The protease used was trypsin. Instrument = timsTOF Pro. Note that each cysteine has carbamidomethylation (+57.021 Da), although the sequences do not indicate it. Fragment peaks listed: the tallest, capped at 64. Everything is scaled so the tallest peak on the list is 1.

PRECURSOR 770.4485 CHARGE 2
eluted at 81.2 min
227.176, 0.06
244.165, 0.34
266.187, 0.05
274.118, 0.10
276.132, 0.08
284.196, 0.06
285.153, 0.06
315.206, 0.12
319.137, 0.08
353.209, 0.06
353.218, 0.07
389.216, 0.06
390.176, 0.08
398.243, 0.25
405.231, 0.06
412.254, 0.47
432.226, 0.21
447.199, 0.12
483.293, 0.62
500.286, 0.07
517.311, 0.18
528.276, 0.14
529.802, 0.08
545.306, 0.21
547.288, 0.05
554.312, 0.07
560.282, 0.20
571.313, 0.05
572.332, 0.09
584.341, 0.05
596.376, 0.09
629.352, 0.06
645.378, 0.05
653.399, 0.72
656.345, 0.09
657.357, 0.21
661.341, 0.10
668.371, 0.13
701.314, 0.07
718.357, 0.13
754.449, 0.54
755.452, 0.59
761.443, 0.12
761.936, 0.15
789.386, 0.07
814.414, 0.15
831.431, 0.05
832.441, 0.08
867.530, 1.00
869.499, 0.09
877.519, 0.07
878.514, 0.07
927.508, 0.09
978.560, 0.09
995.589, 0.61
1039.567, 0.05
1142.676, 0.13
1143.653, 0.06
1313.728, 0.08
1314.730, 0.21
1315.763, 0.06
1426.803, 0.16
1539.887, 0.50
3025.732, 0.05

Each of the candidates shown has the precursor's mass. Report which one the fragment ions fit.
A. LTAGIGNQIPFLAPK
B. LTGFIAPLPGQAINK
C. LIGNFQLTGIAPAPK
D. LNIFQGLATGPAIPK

C, that is, LIGNFQLTGIAPAPK. How many b and y ions does each candidate match? 3 for A, 1 for B, 17 for C and 4 for D.

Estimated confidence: 0.99
Explained peaks: b2 (227.176) | y2 (244.165) | b3-H2O (266.187) | internal FQ (276.132) | b3 (284.196) | y3 (315.206) | internal IAPA (353.218) | internal FQL (389.216) | internal NFQ (390.176) | b4 (398.243) | y4 (412.254) | internal IGNF (432.226) | internal GNFQ (447.199) | y5 (483.293) | a5 (517.311) | b5-NH3 (528.276) | b5 (545.306) | y6 (596.376) | y7 (653.399) | b6-NH3 (656.345) | y13²⁺ (657.357) | y8 (754.449) | precursor-H2O²⁺ (761.443) | precursor-NH3²⁺ (761.936) | y9 (867.530) | b8-H2O (869.499) | b9-NH3 (927.508) | y10-NH3 (978.560) | y10 (995.589) | y11 (1142.676) | y13 (1313.728) | y14 (1426.803) | precursor (1539.887)